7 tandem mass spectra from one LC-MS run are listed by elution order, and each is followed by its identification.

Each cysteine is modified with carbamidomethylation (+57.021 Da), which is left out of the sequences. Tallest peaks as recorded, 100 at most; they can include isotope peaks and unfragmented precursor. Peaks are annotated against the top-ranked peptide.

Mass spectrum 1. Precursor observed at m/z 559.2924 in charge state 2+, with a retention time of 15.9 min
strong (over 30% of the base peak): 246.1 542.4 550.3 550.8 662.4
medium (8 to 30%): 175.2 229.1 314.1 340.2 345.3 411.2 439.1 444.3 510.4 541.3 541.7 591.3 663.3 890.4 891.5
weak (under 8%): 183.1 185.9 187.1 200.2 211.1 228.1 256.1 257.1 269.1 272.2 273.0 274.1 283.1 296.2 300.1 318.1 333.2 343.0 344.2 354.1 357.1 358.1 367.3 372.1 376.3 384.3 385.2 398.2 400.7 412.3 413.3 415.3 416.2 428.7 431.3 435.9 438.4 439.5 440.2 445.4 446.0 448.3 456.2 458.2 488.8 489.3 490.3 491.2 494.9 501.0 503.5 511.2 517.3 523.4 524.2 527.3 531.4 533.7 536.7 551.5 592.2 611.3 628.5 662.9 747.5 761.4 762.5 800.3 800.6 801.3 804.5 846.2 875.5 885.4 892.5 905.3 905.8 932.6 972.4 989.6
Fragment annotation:
- 200.2: a2
- 211.1: b2-NH3
- 228.1: b2
- 257.1: y2-H2O
- 340.2: b3-NH3
- 357.1: b3
- 439.1: b4-NH3
- 456.2: b4
- 490.3: y4
- 491.2: y4 isotope
- 527.3: b5
- 550.3: precursor-H2O++
- 591.3: y5
- 592.2: y5 isotope
- 611.3: b6-NH3
- 662.4: y6
- 761.4: y7
- 762.5: y7 isotope
- 890.4: y8
- 891.5: y8 isotope
Peptide matches:
- QVEVATNTQK - very high
Chemical formula: C46H80N14O18
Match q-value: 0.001

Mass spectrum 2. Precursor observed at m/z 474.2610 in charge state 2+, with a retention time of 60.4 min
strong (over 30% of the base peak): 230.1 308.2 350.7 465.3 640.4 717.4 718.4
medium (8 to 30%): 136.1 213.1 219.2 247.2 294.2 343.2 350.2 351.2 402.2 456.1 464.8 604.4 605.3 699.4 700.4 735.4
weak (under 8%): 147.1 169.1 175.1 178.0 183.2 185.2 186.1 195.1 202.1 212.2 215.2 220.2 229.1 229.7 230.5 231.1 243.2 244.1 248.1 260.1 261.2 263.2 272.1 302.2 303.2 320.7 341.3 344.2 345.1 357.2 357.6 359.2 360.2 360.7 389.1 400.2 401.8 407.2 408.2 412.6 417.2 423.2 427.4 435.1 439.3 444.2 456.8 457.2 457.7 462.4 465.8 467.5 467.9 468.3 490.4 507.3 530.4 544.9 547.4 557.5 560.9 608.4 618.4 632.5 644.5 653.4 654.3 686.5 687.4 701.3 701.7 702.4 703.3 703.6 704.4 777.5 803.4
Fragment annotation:
- 136.1: Y immonium
- 244.1: y2
- 308.2: b3
- 402.2: y7++
- 444.2: y4
- 465.3: precursor-H2O++
- 640.4: y6
- 704.4: b7
- 803.4: y7
Peptide matches:
- SGYPVSLPK - very high
Chemical formula: C44H70N10O13
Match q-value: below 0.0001

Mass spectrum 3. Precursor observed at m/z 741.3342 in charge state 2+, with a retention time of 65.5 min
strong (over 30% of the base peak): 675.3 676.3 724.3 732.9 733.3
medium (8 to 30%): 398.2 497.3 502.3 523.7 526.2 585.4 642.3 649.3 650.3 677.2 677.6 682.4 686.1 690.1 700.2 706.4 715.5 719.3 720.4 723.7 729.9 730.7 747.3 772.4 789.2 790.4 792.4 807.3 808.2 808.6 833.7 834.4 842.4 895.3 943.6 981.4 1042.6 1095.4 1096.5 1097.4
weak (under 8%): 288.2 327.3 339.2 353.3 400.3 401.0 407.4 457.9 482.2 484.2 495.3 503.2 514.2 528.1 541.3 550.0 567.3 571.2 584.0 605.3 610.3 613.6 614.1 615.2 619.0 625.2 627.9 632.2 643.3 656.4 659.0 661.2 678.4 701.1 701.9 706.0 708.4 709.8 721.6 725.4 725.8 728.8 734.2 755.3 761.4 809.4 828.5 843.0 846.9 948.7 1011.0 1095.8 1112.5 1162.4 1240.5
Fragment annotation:
- 407.4: y3
- 484.2: b5-H2O
- 502.3: b5
- 649.3: b6
- 675.3: y6
- 733.3: precursor-NH3++
- 807.3: b8
- 1095.4: y10
Peptide matches:
- TGEVDFSAPGNTMR - high
Chemical formula: C61H96N18O23S
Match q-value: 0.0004

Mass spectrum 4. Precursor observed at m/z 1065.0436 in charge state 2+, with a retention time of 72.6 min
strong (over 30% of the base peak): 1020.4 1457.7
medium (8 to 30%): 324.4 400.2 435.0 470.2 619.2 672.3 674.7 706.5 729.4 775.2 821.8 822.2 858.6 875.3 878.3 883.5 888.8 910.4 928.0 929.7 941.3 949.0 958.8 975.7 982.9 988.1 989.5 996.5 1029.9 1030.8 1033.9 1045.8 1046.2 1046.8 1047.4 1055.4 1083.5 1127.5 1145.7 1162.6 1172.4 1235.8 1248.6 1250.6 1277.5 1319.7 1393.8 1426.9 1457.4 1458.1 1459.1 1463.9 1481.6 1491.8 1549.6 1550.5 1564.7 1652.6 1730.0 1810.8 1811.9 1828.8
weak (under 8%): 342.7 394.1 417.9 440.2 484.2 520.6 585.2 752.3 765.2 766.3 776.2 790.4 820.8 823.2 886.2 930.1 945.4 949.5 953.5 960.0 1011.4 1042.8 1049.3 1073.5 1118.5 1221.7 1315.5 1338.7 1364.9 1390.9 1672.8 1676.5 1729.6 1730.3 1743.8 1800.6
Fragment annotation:
- 400.2: y4
- 440.2: b5-NH3
- 484.2: y5-NH3
- 672.3: b7
- 729.4: y14++
- 752.3: b8-NH3
- 949.5: b10-H2O
- 1162.6: y11
- 1457.7: y14
- 1672.8: y16
- 1730.0: b17
- 1743.8: y17
- 1810.8: b18-H2O
- 1828.8: b18
Peptide matches:
- GQSLASQPVVDVQTM[Oxidation]ATVPGK - high
Chemical formula: C90H153N25O32S
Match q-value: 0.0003

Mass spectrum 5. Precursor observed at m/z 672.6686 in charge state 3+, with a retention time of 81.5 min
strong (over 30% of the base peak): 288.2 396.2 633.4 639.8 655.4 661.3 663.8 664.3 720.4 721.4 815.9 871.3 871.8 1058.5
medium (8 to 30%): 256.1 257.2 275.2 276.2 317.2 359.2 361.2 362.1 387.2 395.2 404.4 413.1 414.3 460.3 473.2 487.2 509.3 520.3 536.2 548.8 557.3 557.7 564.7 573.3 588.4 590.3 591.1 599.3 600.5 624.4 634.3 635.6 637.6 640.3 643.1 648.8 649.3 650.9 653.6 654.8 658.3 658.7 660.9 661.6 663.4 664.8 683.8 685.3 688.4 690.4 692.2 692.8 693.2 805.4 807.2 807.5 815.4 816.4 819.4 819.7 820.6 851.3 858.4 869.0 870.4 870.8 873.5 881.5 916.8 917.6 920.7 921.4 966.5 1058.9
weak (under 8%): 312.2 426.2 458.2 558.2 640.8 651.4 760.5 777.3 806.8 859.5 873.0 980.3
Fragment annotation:
- 256.1: b3
- 276.2: y2
- 387.2: b4
- 458.2: b10-H2O++
- 536.2: y4
- 548.8: b11++
- 591.1: y10++
- 599.3: b12++
- 633.4: y5
- 634.3: y5 isotope
- 648.8: b13++
- 692.2: b7 or b14++
- 720.4: y6
- 815.9: y15++
- 819.4: y7
- 871.3: b17++
- 916.8: y17++
- 920.7: y8
- 921.4: b18++
Peptide matches:
- SPAMPAHSGPYTVSPLFTR - very high
Chemical formula: C91H138N24O26S
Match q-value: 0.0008

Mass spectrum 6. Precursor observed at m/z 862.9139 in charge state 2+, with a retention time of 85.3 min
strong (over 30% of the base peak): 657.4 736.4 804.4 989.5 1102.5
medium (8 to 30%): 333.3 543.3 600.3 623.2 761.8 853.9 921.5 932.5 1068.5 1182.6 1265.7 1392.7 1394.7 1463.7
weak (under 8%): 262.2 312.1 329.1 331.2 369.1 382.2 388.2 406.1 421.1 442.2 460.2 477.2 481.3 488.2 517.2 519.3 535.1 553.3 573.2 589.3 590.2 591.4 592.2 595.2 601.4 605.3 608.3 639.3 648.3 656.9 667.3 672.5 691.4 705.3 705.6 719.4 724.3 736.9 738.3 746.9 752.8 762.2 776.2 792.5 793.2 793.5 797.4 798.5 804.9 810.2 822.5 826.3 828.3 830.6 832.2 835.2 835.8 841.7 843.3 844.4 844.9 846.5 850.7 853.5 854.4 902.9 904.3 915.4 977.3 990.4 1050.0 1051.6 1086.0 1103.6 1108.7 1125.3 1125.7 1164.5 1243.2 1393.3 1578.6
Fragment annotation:
- 262.2: y2
- 331.2: b3
- 333.3: y3
- 442.2: b4-H2O
- 460.2: b4
- 543.3: y5
- 595.2: a5
- 600.3: y6
- 601.4: y6 isotope
- 605.3: b5-H2O
- 623.2: b5
- 639.3: y7-H2O
- 657.4: y7
- 719.4: b6-NH3
- 736.4: b6
- 761.8: y14++
- 776.2: b7-NH3
- 793.5: b7
- 804.4: y8
- 853.9: precursor-H2O++
- 904.3: b8-NH3
- 915.4: y9-NH3
- 921.5: b8
- 932.5: y9
- 989.5: y10
- 990.4: y10 isotope
- 1051.6: b9-NH3
- 1068.5: b9
- 1102.5: y11
- 1103.6: y11 isotope
- 1164.5: b11-H2O
- 1182.6: b11
- 1265.7: y12
- 1392.7: b13
- 1394.7: y13
- 1463.7: b14
- 1578.6: b15
Peptide matches:
- MAQEYIGQFGGPIADK - very high
Chemical formula: C77H117N19O24S
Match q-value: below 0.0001

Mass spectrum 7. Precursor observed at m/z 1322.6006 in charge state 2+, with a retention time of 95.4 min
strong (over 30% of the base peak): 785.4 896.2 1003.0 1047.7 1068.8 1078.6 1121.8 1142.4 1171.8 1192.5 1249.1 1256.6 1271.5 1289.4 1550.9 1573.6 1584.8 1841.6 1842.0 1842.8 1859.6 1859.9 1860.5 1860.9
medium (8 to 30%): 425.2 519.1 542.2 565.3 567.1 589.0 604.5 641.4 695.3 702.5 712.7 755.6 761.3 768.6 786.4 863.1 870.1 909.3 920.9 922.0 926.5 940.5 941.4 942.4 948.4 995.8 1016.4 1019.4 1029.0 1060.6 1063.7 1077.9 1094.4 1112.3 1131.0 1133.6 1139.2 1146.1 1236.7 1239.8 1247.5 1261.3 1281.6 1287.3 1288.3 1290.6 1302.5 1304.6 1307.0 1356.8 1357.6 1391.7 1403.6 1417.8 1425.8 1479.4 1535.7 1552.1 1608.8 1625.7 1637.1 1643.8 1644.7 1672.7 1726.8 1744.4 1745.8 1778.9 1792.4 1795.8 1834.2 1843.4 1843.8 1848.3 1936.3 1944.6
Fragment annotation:
- 695.3: a6
- 785.4: y7
- 786.4: y7 isotope
- 1094.4: b10
- 1142.4: b21++
- 1249.1: b23++ or y23-H2O++
- 1356.8: b12
- 1403.6: y13
- 1425.8: b13-H2O
- 1550.9: y14
- 1625.7: b15-H2O
- 1643.8: b15
- 1644.7: b15 isotope
- 1726.8: b16-H2O
- 1859.9: b17
Peptide matches:
- EM[Oxidation]PVHISNVAFDSEATDPVVEVNE - very high
Chemical formula: C113H174N28O43S
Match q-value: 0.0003

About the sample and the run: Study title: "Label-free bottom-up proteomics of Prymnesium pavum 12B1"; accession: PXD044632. This one is from Prymnesium parvum. Sample conditions: strain: 12B1; material: lyophilized cell pellet; extract: tryptic peptides (urea/SDS lysate). Proteolysis was carried out with trypsin. MS/MS on Orbitrap Fusion, fragmentation by CID. The fragment scans are low resolution (about ±0.5 m/z).